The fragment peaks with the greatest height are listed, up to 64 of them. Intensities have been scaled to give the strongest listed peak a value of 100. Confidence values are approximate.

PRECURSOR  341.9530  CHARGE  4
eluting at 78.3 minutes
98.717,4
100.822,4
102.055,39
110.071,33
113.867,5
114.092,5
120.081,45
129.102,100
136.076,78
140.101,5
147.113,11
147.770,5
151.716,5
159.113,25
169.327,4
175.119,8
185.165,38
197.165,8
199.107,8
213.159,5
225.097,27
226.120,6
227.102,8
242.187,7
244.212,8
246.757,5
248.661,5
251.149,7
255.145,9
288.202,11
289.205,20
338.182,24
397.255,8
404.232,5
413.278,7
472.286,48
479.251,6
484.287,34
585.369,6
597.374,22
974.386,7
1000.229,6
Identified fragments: y1 (147.113) | y3 (397.255) | y4 (484.287) | y5 (597.374) | b2 (242.187) | y1-H2O (129.102) | immonium E (102.055) | immonium H (110.071)
Candidate: KIPENSVISHLK
Certainty: 90%
Also possible: none
Formula: C61H105N17O18; Monoisotopic mass: 1363.7823 Da; Matched intensity: 35%; Bonds covered: 5 of 11; Neutral mass: 1363.783 Da

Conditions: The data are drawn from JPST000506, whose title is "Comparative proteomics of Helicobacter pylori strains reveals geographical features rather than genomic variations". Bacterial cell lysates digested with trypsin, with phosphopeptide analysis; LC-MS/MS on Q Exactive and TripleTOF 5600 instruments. Sample conditions: organism: Helicobacter pylori. Digested with trypsin.